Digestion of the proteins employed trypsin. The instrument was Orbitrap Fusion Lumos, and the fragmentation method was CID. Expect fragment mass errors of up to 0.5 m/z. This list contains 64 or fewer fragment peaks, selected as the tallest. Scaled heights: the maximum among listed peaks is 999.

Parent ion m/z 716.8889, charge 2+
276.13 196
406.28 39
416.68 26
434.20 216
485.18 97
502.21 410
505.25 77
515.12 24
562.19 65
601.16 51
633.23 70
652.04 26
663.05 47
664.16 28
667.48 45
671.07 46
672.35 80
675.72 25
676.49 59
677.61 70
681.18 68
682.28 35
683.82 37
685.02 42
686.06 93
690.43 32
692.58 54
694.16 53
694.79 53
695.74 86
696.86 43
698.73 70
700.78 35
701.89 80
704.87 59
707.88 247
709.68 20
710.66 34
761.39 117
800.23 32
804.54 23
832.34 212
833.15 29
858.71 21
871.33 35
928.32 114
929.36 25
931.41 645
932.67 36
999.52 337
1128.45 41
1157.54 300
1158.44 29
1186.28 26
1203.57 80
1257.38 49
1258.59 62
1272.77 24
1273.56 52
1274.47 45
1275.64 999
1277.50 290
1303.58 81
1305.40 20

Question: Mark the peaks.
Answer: 276.13 y2+ +TR, 502.21 y4+ +PE, 672.35 y6+ +AV, 871.33 y8+ +AQ, 928.32 y9+ +G, 999.52 y10+ +A, 434.20 b1+ +(tmtpro)-E, 505.25 b2+ +A, 562.19 b3+ +G, 633.23 b4+ +A, 761.39 b5+ +Q, 832.34 b6+ +A, 931.41 b7+ +V, 1157.54 b9+ +PE, 1258.59 b10+ +T, 485.18 y4-NH3+, 406.28 a1+, 707.88 precursor-H2O++, 833.15 b6+ isotope, 929.36 y9+ isotope, 1158.44 b9+ isotope

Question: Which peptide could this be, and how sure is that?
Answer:
1. (tmtpro)-EAGAQAVPETR	almost certain

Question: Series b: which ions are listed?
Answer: b1, b2, b3, b4, b5, b6, b7, b9 and b10.